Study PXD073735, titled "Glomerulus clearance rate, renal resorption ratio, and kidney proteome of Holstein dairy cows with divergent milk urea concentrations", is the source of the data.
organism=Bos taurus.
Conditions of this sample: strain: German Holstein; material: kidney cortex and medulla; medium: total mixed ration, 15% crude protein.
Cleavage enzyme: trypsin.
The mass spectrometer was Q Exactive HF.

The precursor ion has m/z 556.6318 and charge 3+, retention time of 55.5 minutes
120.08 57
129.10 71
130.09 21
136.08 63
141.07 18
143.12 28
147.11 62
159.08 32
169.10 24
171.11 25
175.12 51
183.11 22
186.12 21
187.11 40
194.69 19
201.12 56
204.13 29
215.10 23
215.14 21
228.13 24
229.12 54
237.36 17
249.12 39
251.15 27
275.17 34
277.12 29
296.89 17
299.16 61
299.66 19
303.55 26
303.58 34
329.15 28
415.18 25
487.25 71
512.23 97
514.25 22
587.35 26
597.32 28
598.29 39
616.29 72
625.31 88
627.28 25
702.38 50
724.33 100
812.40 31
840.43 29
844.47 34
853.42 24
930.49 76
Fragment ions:
147.11	y1 +K
275.17	y2 +Q
587.35	y5 +NVV
702.38	y6 +D
930.49	y8 +DL
251.15	b2 +LH
512.23	b4 +NM(ox)
625.31	b5 +I
853.42	b7 +ID
598.29	b10(2+) +LDN
129.10	y1-H2O
130.09	y1-NH3
597.32	a5
329.15	internal DNV
Ranked matches:
* LHNM(ox)IIDLDNVVQK, 99%
Modified residues: oxidation on M4
Theoretical neutral mass: 1666.8712 Da
Error: +1.4 ppm
Share of listed intensity explained: 35%
Bond coverage: 10 of 13
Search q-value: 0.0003
Protein: MICOS complex subunit MIC60 (IMMT, F1MXX0)
Stretches of unproven order: L1-H2, N3-M4